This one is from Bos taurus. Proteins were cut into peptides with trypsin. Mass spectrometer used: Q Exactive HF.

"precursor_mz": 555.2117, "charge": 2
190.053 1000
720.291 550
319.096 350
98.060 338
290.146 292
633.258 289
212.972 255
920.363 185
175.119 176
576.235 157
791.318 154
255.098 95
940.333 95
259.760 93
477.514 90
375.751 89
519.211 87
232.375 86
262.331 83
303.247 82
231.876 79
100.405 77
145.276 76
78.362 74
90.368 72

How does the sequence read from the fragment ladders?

For the precursor at m/z 555.2117 in charge state 2+, the neutral mass is 1108.409 Da.

Stepping through the y ions from the C-terminus, beginning from water plus a proton (19.018):
y1 175.119: +156.101 = R
y2 290.146: +115.027 = D
y(n) 519.211: +229.065 = a gap (could be D + N, in either order)
y(n) 576.235: +57.024 = G
y(n) 633.258: +57.023 = G
y(n) 720.291: +87.033 = S
y(n) 920.363: +200.072 = a gap (could be A + E, in either order)
From the last y ion up to MH+: 189.05 = M(+15.99) with the terminal +42.01

b series, read from the N-terminus, starting from a proton (1.007):
b1 190.053: +189.046 = M(+15.99) with the terminal +42.01
b2 319.096: +129.043 = E

Joining the ladders at b 319.096 and y 720.291: 71.04 = A

So far the sequence reads [Acetyl]-M[Oxidation]EASGG<229.065>DR, with masses in place of the unread parts.

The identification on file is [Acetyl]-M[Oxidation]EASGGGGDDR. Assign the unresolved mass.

GGD weighs 229.070, for the gap of 229.065.
Total: 1108.409 Da calculated, 1108.409 Da from the precursor.

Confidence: secure, 99%
Interpreted peaks:
190.053  b1
720.291  y8
319.096  b2
290.146  y2
633.258  y7
920.363  y10
175.119  y1
576.235  y6
255.098  b2-CH4SO
519.211  y5